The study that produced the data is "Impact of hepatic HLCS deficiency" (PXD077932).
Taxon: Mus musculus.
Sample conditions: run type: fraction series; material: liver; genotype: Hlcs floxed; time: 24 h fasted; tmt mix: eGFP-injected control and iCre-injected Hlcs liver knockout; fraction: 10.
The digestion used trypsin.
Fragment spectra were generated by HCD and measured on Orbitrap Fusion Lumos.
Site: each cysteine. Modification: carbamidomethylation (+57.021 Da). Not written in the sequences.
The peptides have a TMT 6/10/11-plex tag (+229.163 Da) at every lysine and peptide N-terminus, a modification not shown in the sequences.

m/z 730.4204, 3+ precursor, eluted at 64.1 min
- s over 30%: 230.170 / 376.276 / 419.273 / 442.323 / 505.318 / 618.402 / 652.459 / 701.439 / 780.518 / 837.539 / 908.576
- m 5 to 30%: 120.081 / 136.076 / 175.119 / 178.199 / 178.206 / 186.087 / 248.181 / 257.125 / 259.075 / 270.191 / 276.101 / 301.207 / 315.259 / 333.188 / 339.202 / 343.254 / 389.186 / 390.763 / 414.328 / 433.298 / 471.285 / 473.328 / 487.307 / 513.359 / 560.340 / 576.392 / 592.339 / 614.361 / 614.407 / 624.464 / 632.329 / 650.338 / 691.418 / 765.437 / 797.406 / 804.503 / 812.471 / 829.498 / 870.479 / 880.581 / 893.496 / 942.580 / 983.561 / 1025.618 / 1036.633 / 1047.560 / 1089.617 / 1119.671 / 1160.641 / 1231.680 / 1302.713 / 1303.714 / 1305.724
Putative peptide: IVPLQGAQM(+15.99)LQM(+15.99)LEK, probability 0.99
Chemical formula: C91[13C]8H171N21[15N]2O27S2
Calculated monoisotopic mass: 2188.2365 Da
Explained intensity: 62%
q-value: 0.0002
From protein: Glycine N-acyltransferase (Glyat, Q91XE0)
Organism: Mus musculus
Residues whose order the peaks leave open: P3-L4, M9-L10
Ions assigned: int(QG) (186.087), intact tag (230.170), int(QGA) (257.125), int(QM(+15.99)) (276.101), a1 (315.259), int(PLQ) (339.202), b1 (343.254), y1 (376.276), int(QM(+15.99)L) (389.186), a2 (414.328), b2 (442.323), y2-H2O (487.307), y2 (505.318), y3 (618.402), a4 (624.464), b4 (652.459), y4-CH4SO (701.439), y4 (765.437), b5 (780.518), y5-CH4SO (829.498), b6 (837.539), a7 (880.581), y5 (893.496), b7 (908.576), y6-CH4SO (942.580), b8 (1036.633), y7-CH4SO (1089.617), b9-CH4SO (1119.671)